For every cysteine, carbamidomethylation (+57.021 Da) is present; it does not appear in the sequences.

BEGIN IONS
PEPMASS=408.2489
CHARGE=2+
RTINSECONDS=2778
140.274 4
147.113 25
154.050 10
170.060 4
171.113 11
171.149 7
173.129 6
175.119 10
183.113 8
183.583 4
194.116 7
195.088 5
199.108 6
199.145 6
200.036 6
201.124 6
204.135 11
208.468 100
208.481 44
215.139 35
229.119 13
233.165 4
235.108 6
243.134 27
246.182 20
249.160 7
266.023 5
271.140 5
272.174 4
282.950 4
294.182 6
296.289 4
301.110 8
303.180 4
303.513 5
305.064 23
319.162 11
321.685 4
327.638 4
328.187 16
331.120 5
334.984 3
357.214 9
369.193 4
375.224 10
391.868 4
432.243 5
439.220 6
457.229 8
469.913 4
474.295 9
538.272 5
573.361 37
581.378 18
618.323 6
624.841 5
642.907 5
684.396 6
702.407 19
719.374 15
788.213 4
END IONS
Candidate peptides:
  LEVVEVK, firm, 99%
Monoisotopic mass: 814.4800 Da
Backbone bonds with an ion: 6 of 6
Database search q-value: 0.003
Organism: Mus musculus
Order not fixed by the main ion series: none
Peaks accounted for:
573.361: y5
215.139: a2
243.134: b2
147.113: y1
246.182: y2
702.407: y6
328.187: internal EVV
375.224: y3
474.295: y4
357.214: y3-H2O
457.229: internal EVVE
684.396: y6-H2O

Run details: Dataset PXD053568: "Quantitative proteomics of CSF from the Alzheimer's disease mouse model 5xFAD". The sample material stems from Mus musculus. The study tests how amyloid pathology in the 5xFAD Alzheimer's disease mouse model changes the cerebrospinal fluid proteome, using an improved CSF collection method. CSF from 7-month-old 5xFAD mice and wild-type littermates (n = 5 each) was analysed by label-free LC-MS/MS with both data-dependent and data-independent acquisition. Sample conditions: material: cerebrospinal fluid. Proteins were proteolysed with trypsin. These are HCD spectra acquired on Q Exactive HF.